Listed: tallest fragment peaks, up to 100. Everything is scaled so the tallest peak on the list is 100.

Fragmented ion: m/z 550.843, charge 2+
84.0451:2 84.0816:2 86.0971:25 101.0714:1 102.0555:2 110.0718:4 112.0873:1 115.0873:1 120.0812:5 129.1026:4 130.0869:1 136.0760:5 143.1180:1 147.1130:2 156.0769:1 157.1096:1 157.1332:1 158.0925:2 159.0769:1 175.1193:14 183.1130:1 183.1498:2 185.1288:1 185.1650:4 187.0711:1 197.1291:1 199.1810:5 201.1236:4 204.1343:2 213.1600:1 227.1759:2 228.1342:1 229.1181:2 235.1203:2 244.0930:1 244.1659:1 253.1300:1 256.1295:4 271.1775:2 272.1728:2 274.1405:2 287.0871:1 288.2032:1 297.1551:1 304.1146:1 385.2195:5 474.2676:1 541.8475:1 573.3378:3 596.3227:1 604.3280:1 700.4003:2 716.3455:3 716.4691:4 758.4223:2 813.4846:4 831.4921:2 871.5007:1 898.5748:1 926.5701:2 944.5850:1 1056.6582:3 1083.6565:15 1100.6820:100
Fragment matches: 1100.6820 = precursor | 86.0971 = immonium L/I | 175.1193 = y1 | 385.2195 = b3 | 716.4691 = y6 | 813.4846 = b7 | 926.5701 = b8 | 158.0925 = y1-NH3 | 271.1775 = y2-NH3 | 831.4921 = y7 | 700.4003 = b6 | 112.0873 = immonium R-NH3 | 157.1096 = y1-H2O | 288.2032 = y2 | 898.5748 = a8 | 944.5850 = y8
Sequence: RLDTLTLLR
Conf.: 99%
Runners-up: nothing close
Matched intensity: 61%
Bonds covered: 6 of 8
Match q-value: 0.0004
Source protein: CRAL-TRIO domain-containing protein (SMACR_03703, A0A8S9A4I2)
Position in protein: 50-58
Protein's organism: Sordaria macrospora
Neutral mass: 1099.671 Da

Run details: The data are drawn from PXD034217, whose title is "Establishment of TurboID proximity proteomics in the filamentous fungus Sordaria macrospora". The analysed material came from Sordaria macrospora. Digestion: trypsin. Data were collected on Q Exactive HF. Where isotope peaks gave a fragment's charge, it was converted to its singly charged m/z.